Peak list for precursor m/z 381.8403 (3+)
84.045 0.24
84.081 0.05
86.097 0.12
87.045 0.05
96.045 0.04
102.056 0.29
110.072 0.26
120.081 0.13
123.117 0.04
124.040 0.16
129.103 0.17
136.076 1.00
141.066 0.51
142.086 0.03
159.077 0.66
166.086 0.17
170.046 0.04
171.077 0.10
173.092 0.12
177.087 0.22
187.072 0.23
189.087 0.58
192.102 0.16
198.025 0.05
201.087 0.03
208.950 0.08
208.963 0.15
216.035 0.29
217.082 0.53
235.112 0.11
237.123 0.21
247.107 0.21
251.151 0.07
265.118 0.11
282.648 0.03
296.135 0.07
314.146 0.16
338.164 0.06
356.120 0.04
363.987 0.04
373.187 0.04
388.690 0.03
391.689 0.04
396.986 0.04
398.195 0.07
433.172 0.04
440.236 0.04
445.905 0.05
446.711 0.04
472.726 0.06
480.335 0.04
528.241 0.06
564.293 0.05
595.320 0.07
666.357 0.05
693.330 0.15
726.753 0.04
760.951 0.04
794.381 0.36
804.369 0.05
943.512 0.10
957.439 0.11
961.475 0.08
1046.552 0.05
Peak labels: 177.09 y2+ +SA, 314.15 y3+ +H, 564.29 y5+ +HL, 282.65 y5++, 693.33 y6+ +E, 794.38 y7+ +T, 957.44 y8+ +Y, 187.07 b2+ +GE, 296.14 y3-H2O+, 338.16 y6-H2O++, 388.69 y7-H2O++, 433.17 b4-H2O+, 159.08 a2+, 84.05 immonium E-H2O, 86.10 immonium L/I, 102.06 immonium E, 110.07 immonium H, 136.08 immonium Y
Peptide candidates:
1. GEYTEHLHSA (very high, 99%)
Calculated monoisotopic mass: 1142.4993 Da
Precursor mass error: -0.2 ppm
Explained intensity: 44%
Backbone bonds with an ion: 6 of 9
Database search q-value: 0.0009
Measured neutral mass: 1142.499 Da
Residues whose order the peaks leave open: G1-E2, H6-L7, S9-A10

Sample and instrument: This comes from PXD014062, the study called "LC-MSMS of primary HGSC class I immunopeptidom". The sample derives from Homo sapiens. Conditions of this sample: material: ovarian tumor tissue; clinical group: high-grade serous ovarian carcinoma; extract: MHC class I immunoprecipitated peptides (W6/32). Which protease was used? None; the peptides were measured undigested. MS/MS acquired on Q Exactive HF.